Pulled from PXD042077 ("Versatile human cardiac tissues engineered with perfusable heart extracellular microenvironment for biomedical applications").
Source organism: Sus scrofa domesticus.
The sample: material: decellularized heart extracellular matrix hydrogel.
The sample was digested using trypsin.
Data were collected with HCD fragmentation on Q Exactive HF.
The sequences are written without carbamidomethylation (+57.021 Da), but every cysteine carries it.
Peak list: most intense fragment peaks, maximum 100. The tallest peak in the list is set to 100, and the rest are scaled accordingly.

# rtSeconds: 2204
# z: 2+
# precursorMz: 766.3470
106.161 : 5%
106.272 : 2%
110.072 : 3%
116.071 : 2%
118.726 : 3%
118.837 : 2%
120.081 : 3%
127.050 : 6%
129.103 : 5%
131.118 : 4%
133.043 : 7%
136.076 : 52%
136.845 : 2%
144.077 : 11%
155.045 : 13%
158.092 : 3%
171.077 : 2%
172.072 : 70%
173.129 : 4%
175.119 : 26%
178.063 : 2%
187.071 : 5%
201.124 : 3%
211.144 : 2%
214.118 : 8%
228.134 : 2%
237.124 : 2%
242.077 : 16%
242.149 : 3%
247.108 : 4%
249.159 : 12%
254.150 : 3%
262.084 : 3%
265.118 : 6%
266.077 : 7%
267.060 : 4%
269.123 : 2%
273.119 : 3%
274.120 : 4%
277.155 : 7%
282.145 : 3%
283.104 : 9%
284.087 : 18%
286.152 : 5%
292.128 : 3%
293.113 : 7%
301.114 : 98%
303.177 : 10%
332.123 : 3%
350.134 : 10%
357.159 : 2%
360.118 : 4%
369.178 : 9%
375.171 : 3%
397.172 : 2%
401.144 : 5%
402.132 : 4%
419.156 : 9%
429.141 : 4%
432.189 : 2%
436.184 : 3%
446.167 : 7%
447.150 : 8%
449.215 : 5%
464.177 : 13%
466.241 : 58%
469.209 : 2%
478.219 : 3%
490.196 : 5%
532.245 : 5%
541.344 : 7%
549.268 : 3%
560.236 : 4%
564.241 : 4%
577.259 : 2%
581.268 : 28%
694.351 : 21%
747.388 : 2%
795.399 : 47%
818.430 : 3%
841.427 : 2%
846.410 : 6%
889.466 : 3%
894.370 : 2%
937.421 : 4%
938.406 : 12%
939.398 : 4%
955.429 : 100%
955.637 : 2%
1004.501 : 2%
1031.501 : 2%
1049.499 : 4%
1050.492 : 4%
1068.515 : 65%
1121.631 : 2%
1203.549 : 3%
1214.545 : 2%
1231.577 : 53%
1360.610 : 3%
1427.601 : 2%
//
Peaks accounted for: y1 +R 175.119 | y2 +Q 303.177 | y3 +Y 466.241 | y4 +D 581.268 | y5 +L 694.351 | y6 +T 795.399 | y7 +C 955.429 | y7²⁺ 478.219 | y8 +L 1068.515 | y9 +Y 1231.577 | y10 +E 1360.610 | b2 +NG 172.072 | b3 +E 301.114 | b4 +Y 464.177 | b5 +L 577.259 | y1-NH3 158.092 | y2-NH3 286.152 | y3-NH3 449.215 | y4-NH3 564.241 | y7-H2O 937.421 | y7-NH3 938.406 | y7-H2O²⁺ 469.209 | y9-NH3 1214.545 | b2-NH3 155.045 | b3-H2O 283.104 | b3-NH3 284.087 | b4-H2O 446.167 | b4-NH3 447.150 | b5-NH3 560.236 | a2 144.077 | a3 273.119 | a4 436.184 | a5 549.268 | int GE 187.071 | int YL-CO 249.159 | int CT 262.084 | int EY-CO 265.118 | int LC 274.120 | int YL 277.155 | int YQ 292.128 | int EY 293.113 | int GEY-H2O 332.123 | int GEY 350.134 | int LCT-H2O 357.159 | int LCT 375.171 | int CTLD 490.196 | immonium C(cam) 133.043 | immonium Y 136.076
Hits:
  NGEYLCTLDYQR (very high)
Modifications: only the fixed ones
Calculated mass: 1530.6773 Da
Mass error: +1.4 ppm
Backbone bonds with an ion: 10 of 11
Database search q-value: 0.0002
Measured neutral mass: 1530.679 Da
Stretches of unproven order: N1-G2